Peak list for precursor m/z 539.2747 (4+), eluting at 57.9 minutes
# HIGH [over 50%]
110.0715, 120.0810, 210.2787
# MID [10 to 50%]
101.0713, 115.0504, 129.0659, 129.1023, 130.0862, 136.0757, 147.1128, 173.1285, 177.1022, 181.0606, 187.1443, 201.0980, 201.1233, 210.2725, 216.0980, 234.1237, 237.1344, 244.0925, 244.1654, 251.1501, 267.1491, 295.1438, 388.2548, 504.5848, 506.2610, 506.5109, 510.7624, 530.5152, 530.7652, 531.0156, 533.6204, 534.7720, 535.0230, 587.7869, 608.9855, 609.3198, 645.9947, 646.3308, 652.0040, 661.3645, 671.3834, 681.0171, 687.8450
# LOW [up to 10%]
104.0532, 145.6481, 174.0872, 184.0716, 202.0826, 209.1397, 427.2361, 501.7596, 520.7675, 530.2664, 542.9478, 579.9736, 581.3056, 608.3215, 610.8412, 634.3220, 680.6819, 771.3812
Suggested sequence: GGSQSLIHSLNFAAHMDQLK [confident]
Modified residues: none | Theoretical neutral mass: 2153.0688 Da | Intensity explained: 55% | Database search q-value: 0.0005 | From protein: Protein DltD (dltD, P39578) | Position in protein: 99-118 | Organism: Bacillus subtilis | Neutral mass: 2153.070 Da
Explained peaks: 101.0713 is immonium Q; 104.0532 is immonium M; 110.0715 is immonium H; 115.0504 is b2; 120.0810 is immonium F; 129.1023 is y1-H2O; 130.0862 is y1-NH3; 147.1128 is y1; 173.1285 is SL-CO internal; 174.0872 is a3; 184.0716 is b3-H2O; 201.1233 is SL internal; 202.0826 is b3; 216.0980 is SQ internal; 244.0925 is DQ internal; 251.1501 is IH internal; 388.2548 is y3; 504.5848 is y13(3+); 510.7624 is y18(4+); 530.7652 is y9(2+); 534.7720 is p-H2O(4+); 535.0230 is p-NH3(4+); 579.9736 is y15(3+); 587.7869 is y10(2+); 608.9855 is y16(3+); 609.3198 is y16(3+) isotope; 634.3220 is y5; 680.6819 is y18(3+); 687.8450 is y12(2+); 771.3812 is y6

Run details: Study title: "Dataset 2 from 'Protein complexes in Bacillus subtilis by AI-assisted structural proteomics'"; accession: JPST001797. The sample derives from Bacillus subtilis subsp. subtilis str. 168. Sample details: strain: 168; material: cell debris (insoluble fraction); treatment: in-cell crosslinking with DSSO; fraction: SCX 14. Digestion: trypsin. Instrument used: Q Exactive HF.